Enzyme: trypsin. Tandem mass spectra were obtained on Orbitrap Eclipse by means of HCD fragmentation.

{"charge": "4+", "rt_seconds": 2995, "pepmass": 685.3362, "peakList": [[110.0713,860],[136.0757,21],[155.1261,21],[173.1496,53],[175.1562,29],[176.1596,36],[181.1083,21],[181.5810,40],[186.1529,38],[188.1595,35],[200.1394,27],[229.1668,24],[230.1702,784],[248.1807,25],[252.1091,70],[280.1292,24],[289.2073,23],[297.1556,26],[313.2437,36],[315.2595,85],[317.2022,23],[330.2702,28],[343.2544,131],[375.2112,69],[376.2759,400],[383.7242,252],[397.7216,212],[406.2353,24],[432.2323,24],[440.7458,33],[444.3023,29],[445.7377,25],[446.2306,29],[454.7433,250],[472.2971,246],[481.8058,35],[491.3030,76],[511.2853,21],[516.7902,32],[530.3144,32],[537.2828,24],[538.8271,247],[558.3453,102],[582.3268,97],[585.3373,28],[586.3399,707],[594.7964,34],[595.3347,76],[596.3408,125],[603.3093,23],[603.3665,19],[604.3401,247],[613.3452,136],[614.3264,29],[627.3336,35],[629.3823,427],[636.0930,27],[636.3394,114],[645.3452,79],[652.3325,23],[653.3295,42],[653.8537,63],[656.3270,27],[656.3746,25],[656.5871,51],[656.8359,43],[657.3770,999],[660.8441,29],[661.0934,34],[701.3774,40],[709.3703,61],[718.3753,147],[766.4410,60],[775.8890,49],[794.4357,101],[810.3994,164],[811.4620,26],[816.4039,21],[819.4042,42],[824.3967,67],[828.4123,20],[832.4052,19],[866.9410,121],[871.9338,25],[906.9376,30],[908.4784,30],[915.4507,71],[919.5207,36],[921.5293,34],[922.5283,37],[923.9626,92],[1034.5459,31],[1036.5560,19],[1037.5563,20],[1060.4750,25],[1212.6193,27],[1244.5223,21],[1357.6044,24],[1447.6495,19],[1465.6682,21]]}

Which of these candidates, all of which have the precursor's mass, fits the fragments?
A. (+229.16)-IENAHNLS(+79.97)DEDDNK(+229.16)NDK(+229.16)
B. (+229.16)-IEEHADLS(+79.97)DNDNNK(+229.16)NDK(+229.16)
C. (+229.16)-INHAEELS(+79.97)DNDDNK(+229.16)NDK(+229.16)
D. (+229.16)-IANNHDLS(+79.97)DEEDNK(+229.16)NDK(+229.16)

Option: A; peptide: (+229.16)-IENAHNLS(+79.97)DEDDNK(+229.16)NDK(+229.16). For the b and y ions, the match counts are 17 for A, 7 for B, 10 for C and 6 for D.

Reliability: 0.99
Fragment ions:
376.2759: y1
491.3030: y2
481.8058: y4²⁺
538.8271: y5²⁺
596.3408: y6²⁺
653.8537: y7²⁺
718.3753: y8²⁺
775.8890: y9²⁺
343.2544: b1
472.2971: b2
586.3399: b3
657.3770: b4
794.4357: b5
397.7216: b5²⁺
908.4784: b6
454.7433: b6²⁺
511.2853: b7²⁺
530.3144: y5-NH3²⁺
645.3452: y7-NH3²⁺
709.3703: y8-H2O²⁺
810.3994: y10-H3PO4²⁺
866.9410: y11-H3PO4²⁺
923.9626: y12-H3PO4²⁺
445.7377: b6-H2O²⁺
446.2306: b6-NH3²⁺
603.3093: b9-H3PO4²⁺
315.2595: a1
444.3023: a2
558.3453: a3
629.3823: a4
766.4410: a5
660.8441: precursor-H3PO4⁴⁺
252.1091: int HN
701.3774: int DNK(+229.16)N
110.0713: immonium H
230.1702: cleaved tag
661.0934: precursor-H3PO4⁴⁺ iso1